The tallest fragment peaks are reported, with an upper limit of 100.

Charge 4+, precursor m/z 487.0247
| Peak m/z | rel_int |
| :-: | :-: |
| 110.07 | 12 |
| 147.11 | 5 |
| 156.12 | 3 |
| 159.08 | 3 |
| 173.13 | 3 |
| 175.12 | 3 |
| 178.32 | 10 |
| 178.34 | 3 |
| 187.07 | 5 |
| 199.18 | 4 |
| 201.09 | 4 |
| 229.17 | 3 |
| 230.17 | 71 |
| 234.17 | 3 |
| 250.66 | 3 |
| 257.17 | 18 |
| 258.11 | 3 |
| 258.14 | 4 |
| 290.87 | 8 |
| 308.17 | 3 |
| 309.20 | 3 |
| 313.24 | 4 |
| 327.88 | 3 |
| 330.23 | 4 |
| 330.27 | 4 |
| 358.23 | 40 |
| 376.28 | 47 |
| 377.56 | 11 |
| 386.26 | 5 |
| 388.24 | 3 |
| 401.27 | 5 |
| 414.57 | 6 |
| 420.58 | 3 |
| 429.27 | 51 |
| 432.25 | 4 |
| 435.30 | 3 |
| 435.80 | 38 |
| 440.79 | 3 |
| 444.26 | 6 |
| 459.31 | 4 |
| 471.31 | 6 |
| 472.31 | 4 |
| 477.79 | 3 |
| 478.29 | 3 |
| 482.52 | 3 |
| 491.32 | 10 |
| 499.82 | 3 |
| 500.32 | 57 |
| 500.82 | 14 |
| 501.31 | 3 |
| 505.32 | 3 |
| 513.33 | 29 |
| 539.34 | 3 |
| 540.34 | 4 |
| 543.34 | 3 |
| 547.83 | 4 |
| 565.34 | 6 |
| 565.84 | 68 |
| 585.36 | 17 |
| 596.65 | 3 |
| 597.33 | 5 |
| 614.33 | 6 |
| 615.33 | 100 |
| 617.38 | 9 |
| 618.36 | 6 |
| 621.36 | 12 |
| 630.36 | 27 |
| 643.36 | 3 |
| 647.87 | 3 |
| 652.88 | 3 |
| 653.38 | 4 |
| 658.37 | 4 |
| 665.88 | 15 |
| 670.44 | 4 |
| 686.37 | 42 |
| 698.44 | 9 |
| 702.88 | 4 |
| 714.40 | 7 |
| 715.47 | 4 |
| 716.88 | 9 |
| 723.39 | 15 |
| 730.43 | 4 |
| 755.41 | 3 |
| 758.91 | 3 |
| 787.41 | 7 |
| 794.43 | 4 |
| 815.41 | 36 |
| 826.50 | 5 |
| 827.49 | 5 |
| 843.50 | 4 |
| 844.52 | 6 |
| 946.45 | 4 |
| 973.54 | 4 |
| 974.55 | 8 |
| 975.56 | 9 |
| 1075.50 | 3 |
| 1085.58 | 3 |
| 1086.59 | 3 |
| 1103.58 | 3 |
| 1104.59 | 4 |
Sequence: [TMT6plex]-QAADAEMEK[TMT6plex]HK[TMT6plex] (prob. 99%)
Modified residues: a TMT 6/10/11-plex tag on the N-terminus, a TMT 6/10/11-plex tag on K9 and a TMT 6/10/11-plex tag on K11
Error: -0.5 ppm
Bond coverage: 10 of 10
Organism: Homo sapiens
Observed mass: 1944.070 Da
What each peak is: {"110.07": "imm H", "159.08": "int(AD-CO)", "187.07": "int(AD)", "201.09": "int(AE)", "230.17": "whole tag", "257.17": "y2^2+", "258.11": "int(AAD)", "290.87": "y3^3+", "330.23": "a1", "358.23": "b1", "376.28": "y1", "377.56": "y5^3+", "401.27": "a2", "420.58": "y6^3+", "429.27": "b2", "435.80": "y3^2+", "444.26": "y7^3+", "472.31": "a3", "482.52": "precursor-H2O^4+", "491.32": "y4-H2O^2+", "513.33": "y2", "565.84": "y5^2+", "615.33": "b4", "621.36": "y6-H2O^2+", "630.36": "y6^2+", "658.37": "a5", "665.88": "y7^2+", "686.37": "b5", "716.88": "b9^2+", "723.39": "y8^2+", "755.41": "int(MEK[TMT6plex]H)", "758.91": "y9^2+", "787.41": "a6", "794.43": "y10^2+", "815.41": "b6", "946.45": "b7", "1075.50": "b8"}

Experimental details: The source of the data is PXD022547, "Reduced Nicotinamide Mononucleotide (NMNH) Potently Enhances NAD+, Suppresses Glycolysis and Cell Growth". The biological source of the sample is Homo sapiens. Proteolytic enzyme: trypsin. MS instrument: Orbitrap Fusion Lumos | fragmentation: HCD.